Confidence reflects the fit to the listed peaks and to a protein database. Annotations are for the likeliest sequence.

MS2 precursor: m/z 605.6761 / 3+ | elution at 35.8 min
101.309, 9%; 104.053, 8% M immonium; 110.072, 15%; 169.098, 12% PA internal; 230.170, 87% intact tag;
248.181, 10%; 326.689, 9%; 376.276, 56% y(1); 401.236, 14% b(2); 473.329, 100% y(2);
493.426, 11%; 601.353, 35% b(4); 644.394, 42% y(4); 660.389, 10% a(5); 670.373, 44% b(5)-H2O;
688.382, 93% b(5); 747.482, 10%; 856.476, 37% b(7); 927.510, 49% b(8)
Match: [TMT6plex]-GNLSSPAAIMGNPK[TMT6plex], firm, 99%
Elemental formula: C73[13C]8H137N19[15N]2O23S
Theoretical neutral mass: 1814.0126 Da
Matched intensity: 90%
Bonds covered: 8 of 13
Peptide ends: one end was not made by the enzyme
Order taken from the database: G1-N2, L3-S4, P6-A7, I9-M10, G11-N12

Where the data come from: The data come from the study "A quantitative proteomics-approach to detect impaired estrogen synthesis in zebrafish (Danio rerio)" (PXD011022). Sampled organism(s): Danio rerio. Experimental condition: material: liver; time: 21 days exposure. The protease here was trypsin. Acquired on Q Exactive.